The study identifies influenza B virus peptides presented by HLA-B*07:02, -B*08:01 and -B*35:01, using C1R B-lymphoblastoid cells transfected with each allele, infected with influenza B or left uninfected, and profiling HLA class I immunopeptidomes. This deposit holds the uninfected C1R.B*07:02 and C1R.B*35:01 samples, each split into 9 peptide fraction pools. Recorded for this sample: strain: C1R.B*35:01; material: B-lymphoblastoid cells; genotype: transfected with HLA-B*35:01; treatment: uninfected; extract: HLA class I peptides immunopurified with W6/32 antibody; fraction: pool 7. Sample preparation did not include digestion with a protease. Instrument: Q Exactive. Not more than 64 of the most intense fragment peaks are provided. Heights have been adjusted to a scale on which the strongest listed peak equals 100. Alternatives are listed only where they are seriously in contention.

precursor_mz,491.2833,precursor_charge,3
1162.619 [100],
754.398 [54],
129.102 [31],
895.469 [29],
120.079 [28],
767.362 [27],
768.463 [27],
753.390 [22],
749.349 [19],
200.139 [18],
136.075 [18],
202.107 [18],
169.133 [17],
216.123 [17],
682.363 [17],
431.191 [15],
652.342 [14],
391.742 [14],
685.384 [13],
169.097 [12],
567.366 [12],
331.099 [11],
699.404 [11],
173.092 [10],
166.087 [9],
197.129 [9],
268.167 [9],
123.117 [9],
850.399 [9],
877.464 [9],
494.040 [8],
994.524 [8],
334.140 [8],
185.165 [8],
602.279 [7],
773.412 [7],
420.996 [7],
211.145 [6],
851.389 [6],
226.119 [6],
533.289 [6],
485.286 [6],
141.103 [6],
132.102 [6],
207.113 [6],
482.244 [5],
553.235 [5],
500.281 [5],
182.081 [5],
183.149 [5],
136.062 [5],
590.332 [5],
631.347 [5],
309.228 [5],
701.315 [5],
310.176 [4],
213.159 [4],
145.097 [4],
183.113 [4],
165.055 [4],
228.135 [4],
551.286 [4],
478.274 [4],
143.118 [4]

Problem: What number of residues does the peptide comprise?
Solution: The peptide has 13 residues.

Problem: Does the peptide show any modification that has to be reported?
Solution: The answer is no.

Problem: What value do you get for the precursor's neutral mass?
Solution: 1470.828 Da, obtained as 3 × (m/z − 1.00728).

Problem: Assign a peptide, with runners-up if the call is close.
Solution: LPVPAVKDTVNRY
Estimated confidence: confident, 99%

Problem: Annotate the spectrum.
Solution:
immonium Y 136.075
y1 182.081
a2 183.149
b2 211.145
internal VPA 268.167
parent-H2O^3+ 485.286
y9^2+ 533.289
y4 551.286
y11^2+ 631.347
y5 652.342
y6-H2O 749.349
y6 767.362
y7-H2O 877.464
y7 895.469
y8 994.524
y10 1162.619

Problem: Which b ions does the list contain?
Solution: b2.

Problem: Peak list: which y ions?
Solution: y1, y4, y5, y6, y7, y8, y9, y10 and y11.

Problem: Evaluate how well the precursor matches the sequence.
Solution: From the calculated m/z, 491.2804, an error of +5.8 ppm follows.